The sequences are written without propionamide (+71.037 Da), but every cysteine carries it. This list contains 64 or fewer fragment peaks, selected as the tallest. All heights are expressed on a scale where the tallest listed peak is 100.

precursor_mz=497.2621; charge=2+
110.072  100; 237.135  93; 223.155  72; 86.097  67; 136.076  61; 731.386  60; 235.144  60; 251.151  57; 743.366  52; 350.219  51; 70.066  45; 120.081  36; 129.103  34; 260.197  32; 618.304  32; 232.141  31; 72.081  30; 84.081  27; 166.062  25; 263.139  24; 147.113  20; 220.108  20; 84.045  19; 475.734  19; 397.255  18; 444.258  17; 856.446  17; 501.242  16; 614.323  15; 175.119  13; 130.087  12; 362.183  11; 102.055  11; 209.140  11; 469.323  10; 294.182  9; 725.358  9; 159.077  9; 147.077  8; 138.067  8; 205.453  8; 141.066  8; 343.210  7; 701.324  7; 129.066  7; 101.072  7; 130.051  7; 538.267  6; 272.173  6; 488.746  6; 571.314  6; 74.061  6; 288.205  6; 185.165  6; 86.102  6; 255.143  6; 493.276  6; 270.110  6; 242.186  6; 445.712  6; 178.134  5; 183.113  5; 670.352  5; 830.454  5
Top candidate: YVLCTAPR
Match probability: 0.99
PTMs: only the fixed ones
Precursor mass error: -1.7 ppm
Explained intensity: 32%
Protein: DNA replication licensing factor MCM3 (MCM3, P25205)
Protein positions: 357-364
Measured neutral mass: 992.510 Da
Residues whose order the peaks leave open: none
Fragment ions: imm P = 70.066 | imm V = 72.081 | imm T = 74.061 | imm L/I = 86.097 | imm Y = 136.076 | y1 = 175.119 | a2 = 235.144 | y2-17 = 255.143 | b2 = 263.139 | y2 = 272.173 | y3 = 343.210 | y4 = 444.258 | precursor-17^2 = 488.746 | y5 = 618.304 | y6 = 731.386 | y7 = 830.454

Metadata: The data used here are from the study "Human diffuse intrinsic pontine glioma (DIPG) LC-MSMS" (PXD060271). Species of origin: Homo sapiens. enzyme=trypsin. Which instrument and fragmentation? Q Exactive HF and HCD.